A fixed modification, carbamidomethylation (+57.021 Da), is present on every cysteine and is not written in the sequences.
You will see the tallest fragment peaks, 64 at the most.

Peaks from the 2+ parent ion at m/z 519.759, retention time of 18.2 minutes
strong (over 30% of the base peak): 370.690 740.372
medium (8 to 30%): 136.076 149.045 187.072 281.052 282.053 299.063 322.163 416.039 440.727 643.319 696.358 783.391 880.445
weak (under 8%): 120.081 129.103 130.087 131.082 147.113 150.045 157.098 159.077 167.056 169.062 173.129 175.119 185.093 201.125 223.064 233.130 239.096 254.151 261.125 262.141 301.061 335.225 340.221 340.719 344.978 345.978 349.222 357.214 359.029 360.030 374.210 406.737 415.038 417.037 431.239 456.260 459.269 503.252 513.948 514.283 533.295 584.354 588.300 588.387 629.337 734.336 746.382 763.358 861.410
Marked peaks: 147.113 y_1 +K, 262.141 y_2 +D, 533.295 y_5 +SAL, 696.358 y_6 +Y, 783.391 y_7 +S, 880.445 y_8 +P, 440.727 y_8^2, 159.077 b_2 +AS, 129.103 y_1-H2O, 130.087 y_1-NH3, 357.214 y_3-H2O, 131.082 a_2, 136.076 imm Y
Sequence: ASPSYSALDK
Posterior probability: 0.99
Theoretical neutral mass: 1037.5029 Da
Bond coverage: 6 of 9
Source protein: Homeobox protein Hox-C10 (HOXC10, Q9NYD6)
Position in protein: 151-160
Organism: Homo sapiens
Measured neutral mass: 1037.503 Da
Residues whose order the peaks leave open: A1-S2, S6-L8

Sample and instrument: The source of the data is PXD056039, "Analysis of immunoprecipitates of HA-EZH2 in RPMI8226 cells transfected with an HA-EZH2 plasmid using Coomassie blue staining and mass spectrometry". This one is from Homo sapiens. Recorded for this sample: strain: RPMI8226; material: myeloma cell line immunoprecipitate; genotype: transfected with HA-EZH2 plasmid; treatment: anti-HA immunoprecipitation (bait HA-EZH2); extract: anti-HA immunoprecipitate, SDS-PAGE gel band, trypsin digest. The enzyme used for digestion was trypsin. The measurements used LTQ Orbitrap as the mass spectrometer and HCD for fragmentation.